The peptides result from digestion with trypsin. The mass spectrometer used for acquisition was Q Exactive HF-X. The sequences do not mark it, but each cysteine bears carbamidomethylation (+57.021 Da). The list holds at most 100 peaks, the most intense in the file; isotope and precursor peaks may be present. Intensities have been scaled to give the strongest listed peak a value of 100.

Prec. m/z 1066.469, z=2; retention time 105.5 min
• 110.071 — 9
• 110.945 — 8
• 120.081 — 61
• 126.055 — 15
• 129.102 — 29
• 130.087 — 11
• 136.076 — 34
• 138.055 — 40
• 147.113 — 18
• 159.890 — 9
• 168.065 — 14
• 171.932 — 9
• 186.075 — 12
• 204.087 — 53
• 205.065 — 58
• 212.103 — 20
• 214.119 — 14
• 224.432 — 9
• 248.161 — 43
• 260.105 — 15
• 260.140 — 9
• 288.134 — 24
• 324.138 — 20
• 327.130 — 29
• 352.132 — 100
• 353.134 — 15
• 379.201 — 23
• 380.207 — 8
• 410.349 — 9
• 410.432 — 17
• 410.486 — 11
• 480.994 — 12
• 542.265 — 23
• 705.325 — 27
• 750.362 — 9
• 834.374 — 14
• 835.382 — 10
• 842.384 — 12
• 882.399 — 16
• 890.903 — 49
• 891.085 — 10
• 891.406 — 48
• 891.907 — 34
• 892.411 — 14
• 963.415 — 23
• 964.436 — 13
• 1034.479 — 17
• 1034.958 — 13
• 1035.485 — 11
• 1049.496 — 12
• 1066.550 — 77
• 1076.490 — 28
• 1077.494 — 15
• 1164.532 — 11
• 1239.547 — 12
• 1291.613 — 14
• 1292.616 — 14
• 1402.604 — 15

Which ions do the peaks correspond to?
120.081 (immonium F); 129.102 (y1-H2O); 130.087 (y1-NH3); 136.076 (immonium Y); 147.113 (y1); 205.065 (b2); 212.103 (int. PN); 248.161 (y2); 288.134 (b3-CH4SO); 324.138 (a3); 327.130 (int. PND); 352.132 (b3); 353.134 (b3 iso1); 379.201 (y3); 380.207 (y3 iso1); 542.265 (y4); 705.325 (y5); 834.374 (y6); 835.382 (y6 iso1); 842.384 (y13^2+); 882.399 (y14-NH3^2+); 890.903 (y14^2+); 891.406 (y14^2+ iso1); 891.907 (y14^2+ iso2); 892.411 (y14^2+ iso3); 963.415 (y7); 964.436 (y15^2+); 1034.479 (parent-CH4SO^2+); 1076.490 (y8); 1077.494 (y8 iso1); 1291.613 (y10); 1292.616 (y10 iso1)

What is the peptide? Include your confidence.
1) M[Oxidation]GFPNDYSKLEEYYMTK - 99%

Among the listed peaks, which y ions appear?
y1, y2, y3, y4, y5, y6, y7, y8, y10, y13, y14 and y15.

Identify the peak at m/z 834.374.
m/z 834.374 is y6: the last 6 residues (EYYMTK), charge 1+.

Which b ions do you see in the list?
b2 and b3.

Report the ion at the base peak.
The ion at m/z 352.132 is b3, corresponding to the first 3 residues (MGF), charge 1+.